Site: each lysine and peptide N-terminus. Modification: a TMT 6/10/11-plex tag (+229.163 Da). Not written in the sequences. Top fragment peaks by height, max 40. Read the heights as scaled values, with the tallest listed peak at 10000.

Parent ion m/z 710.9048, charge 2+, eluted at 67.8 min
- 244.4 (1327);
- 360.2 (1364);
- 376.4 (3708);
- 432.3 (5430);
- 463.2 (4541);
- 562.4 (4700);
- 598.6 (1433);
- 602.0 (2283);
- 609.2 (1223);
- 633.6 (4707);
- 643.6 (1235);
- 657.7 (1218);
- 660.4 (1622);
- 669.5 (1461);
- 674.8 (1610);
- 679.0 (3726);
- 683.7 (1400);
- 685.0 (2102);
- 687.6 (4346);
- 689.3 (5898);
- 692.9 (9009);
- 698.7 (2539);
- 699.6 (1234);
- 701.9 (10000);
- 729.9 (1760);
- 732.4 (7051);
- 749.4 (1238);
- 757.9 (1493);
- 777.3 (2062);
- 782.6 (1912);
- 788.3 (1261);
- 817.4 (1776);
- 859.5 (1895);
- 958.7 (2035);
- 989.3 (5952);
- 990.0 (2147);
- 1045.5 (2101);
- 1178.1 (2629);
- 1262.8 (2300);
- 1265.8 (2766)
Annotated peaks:
| m/z | ion |
|---|---|
| 376.4 | y1 |
| 432.3 | b2 |
| 463.2 | y2 |
| 562.4 | y3 |
| 633.6 | y4 |
| 689.3 | b5 |
| 701.9 | p-H2O^2 |
| 732.4 | y5 |
| 788.3 | b6 |
| 859.5 | b7 |
| 958.7 | b8 |
| 989.3 | y8 |
| 1045.5 | b9 |
Peptide call: SDGAEVAVSK (confidence 0.99)
PTMs: only the fixed ones
Precursor mass error: -1.7 ppm
Share of listed intensity explained: 50%
Bond coverage: 6 of 9
Precursor neutral mass: 1419.795 Da

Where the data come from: The sample was digested using trypsin. The spectra come from Orbitrap Fusion Lumos, and fragmentation was by CID. The fragment scans are low resolution (about ±0.5 m/z).